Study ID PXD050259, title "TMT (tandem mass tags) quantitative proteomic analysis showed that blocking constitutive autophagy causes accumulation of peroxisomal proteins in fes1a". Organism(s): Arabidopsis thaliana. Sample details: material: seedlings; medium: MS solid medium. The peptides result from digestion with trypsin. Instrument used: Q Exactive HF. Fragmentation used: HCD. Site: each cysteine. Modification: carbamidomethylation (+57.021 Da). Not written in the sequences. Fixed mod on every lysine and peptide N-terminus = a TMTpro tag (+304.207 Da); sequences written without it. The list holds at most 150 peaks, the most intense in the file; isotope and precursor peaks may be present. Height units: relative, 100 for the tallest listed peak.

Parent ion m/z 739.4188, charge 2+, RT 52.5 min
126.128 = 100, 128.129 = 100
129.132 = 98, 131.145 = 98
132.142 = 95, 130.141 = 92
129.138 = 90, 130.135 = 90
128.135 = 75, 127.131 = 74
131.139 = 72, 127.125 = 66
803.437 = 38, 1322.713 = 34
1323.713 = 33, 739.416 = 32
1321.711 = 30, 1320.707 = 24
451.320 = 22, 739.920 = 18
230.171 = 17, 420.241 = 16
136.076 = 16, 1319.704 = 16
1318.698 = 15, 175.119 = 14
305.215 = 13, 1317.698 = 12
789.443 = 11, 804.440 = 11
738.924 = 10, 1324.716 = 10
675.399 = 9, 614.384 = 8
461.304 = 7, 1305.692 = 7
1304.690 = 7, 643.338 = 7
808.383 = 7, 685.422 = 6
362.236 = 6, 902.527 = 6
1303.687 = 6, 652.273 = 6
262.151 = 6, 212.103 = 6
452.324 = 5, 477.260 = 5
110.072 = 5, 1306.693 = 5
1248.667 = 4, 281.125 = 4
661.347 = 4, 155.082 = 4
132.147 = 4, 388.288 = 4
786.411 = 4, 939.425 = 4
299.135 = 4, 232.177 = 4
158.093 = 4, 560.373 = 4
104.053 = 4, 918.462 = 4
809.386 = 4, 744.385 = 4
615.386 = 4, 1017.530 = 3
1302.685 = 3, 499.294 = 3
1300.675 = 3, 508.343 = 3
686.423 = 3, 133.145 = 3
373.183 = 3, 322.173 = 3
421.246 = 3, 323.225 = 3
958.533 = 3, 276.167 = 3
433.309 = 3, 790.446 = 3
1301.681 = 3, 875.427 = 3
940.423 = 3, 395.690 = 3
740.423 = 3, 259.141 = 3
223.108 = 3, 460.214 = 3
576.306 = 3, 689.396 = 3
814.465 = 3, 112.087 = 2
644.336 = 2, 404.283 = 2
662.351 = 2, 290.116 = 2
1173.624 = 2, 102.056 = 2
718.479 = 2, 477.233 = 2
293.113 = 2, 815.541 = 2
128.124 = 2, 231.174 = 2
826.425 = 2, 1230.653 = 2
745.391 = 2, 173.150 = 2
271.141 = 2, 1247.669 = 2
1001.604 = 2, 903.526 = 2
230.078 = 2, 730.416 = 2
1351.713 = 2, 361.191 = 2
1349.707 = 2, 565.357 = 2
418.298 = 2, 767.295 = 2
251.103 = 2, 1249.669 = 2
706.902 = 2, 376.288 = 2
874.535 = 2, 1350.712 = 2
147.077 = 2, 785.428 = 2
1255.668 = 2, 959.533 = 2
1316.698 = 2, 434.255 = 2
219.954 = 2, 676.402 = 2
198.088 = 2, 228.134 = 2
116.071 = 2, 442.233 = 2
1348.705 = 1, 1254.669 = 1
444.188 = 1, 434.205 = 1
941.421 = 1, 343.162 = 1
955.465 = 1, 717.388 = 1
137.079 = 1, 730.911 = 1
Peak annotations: y1 +R (175.119), y2 +T (276.167), y5 +VSN (576.306), y6 +L (689.396), y7 +N (803.437), y8 +D (918.462), y9 +V (1017.530), b1 +G (362.236), b2 +V (461.304), b3 +V (560.373), b4 +D (675.399), b5 +N (789.443), b6 +L (902.527), b7 +V (1001.604), y1-NH3 (158.093), y2-NH3 (259.141), y3-NH3 (373.183), y4-NH3 (460.214), y7-H2O (785.428), y7-NH3 (786.411), a2 (433.309), a6 (874.535), precursor-H2O^2 (730.416), precursor^2 (739.416), int(DNL) (343.162), int(VDNL) (442.233), Imm-R-NH3 (112.087), cleaved tag (305.215), tag reporter (126.128), tag reporter (127.125), tag reporter (127.131), tag reporter (128.124), tag reporter (128.129), tag reporter (128.135), tag reporter (129.132), tag reporter (129.138), tag reporter (130.135), tag reporter (130.141), tag reporter (131.139), tag reporter (131.145), tag reporter (132.142), tag reporter (132.147), tag reporter (133.145), b4 13C (676.402), precursor-H2O^2 13C (730.911), precursor^2 13C (739.920), precursor^2 13C2 (740.423), b5 13C (790.446), y7 13C (804.440), b6 13C (903.526)
Likeliest peptide: GVVDNLVSNTR, probability 99%
Modified residues: only the fixed ones
Calculated mass: 1476.8221 Da
Precursor neutral mass: 1476.823 Da
Stretches of unproven order: S8-N9